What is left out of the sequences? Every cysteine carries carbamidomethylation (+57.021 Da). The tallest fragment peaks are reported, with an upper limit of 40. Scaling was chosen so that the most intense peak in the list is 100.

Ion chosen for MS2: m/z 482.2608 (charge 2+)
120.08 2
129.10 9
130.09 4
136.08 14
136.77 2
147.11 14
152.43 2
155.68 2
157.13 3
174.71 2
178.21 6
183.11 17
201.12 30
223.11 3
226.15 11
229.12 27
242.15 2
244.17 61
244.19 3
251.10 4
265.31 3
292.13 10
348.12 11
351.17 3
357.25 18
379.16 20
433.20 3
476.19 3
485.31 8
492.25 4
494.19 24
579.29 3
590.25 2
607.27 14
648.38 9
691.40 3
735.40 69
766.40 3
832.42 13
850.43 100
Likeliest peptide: IDSYQLPK
Estimated confidence: confident, 99%
Molecular formula: C44H70N10O14; Theoretical neutral mass: 962.5073 Da; Precursor error: -0.3 ppm; Share of listed intensity explained: 87%; Bond coverage: 7 of 7; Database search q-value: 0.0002; Order not fixed by the main ion series: none
Assignments: {"129.10": "y1-H2O", "130.09": "y1-NH3", "136.08": "Y immonium", "147.11": "y1", "201.12": "a2", "223.11": "int. SY-CO", "226.15": "y2-H2O", "229.12": "b2", "242.15": "int. QL", "244.17": "y2", "251.10": "int. SY", "292.13": "int. YQ", "357.25": "y3", "379.16": "int. SYQ", "485.31": "y4", "492.25": "int. SYQL", "494.19": "int. DSYQ", "590.25": "b5-NH3", "607.27": "b5", "648.38": "y5", "735.40": "y6", "832.42": "y7-H2O", "850.43": "y7"}

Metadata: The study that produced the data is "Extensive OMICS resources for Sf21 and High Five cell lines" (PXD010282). Organisms in this study: Spodoptera frugiperda and Trichoplusia ni. Recorded for this sample: strain: High Five; material: cells; extract: tryptic peptides, high pH reversed-phase prefractionated; method: MaxQuant Andromeda peak list, HCD FTMS. Protein cleavage by trypsin. The software merged each recognised isotope cluster into one peak at charge 1.